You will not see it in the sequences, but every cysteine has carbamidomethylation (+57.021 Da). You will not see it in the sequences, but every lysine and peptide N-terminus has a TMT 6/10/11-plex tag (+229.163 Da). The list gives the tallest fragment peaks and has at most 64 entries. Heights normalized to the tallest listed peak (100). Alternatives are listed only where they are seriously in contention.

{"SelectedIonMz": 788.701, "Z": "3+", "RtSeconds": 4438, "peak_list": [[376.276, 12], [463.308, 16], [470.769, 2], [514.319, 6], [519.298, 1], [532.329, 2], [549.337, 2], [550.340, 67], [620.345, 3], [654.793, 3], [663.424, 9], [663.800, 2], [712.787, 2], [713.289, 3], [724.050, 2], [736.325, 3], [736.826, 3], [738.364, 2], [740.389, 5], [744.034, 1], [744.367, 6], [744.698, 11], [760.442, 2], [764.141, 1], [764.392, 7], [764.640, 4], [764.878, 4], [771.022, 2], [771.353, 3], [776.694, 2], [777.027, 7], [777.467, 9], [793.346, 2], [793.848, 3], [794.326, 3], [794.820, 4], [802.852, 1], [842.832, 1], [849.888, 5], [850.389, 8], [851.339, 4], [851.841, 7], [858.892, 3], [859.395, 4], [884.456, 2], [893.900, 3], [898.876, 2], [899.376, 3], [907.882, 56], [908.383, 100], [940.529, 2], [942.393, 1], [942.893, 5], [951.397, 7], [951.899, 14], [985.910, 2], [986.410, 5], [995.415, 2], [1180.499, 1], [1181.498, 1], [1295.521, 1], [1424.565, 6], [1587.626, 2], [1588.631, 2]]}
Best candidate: STTTYTS(+79.97)EDEYNISSK
Est. probability: 0.85
Lower-ranked matches: STTTY(+79.97)TSEDEYNISSK - 0.05
Modifications: phosphorylation on S7
Molecular formula: C92[13C]8H157N20[15N]2O41P
Intensity explained: 30%
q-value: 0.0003
From protein: Ribosome quality control complex subunit 2 (PF3D7_1202600, A0A144A0J9)
Species: Plasmodium falciparum
Fragment ions under the best match: y3 = 550.340; y2 = 463.308; y1 = 376.276; y5 = 777.467; y4 = 663.424; b10 = 1424.565; b4 = 620.345; b6 = 884.456; b11 M+1 = 1588.631; y6 = 940.529; b11 = 1587.626; y3-H2O = 532.329; y5-NH3 = 760.442; y6²⁺ = 470.769; b8 M+1 = 1181.498; b3 = 519.298; b8 = 1180.499; b9 = 1295.521

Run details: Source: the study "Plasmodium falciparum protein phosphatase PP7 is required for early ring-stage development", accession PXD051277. Organism(s): Plasmodium falciparum 3D7. The study examines the role of the calcium-dependent phosphatase PP7 in asexual blood-stage Plasmodium falciparum using a rapamycin-inducible DiCre gene disruption line. Schizonts from vehicle (DMSO) and rapamycin-treated PP7-HA:loxP parasites (five replicates each) were pooled into one TMT10plex set for phosphoproteomics, so each run mixes both conditions. The sample: strain: 3D7 DiCre PP7-HA:loxP; material: schizonts (saponin-lysed parasite pellet); medium: RPMI 1640 with Albumax II in human erythrocytes; extract: SMOAC phosphopeptide enrichment, basic reversed-phase fractionation; tmt channels: vehicle (DMSO) vs rapamycin-induced PP7 disruption, 5 each; fraction: fraction 4. Digestion: trypsin. For these measurements the instrument was Orbitrap Eclipse and fragmentation was done by CID.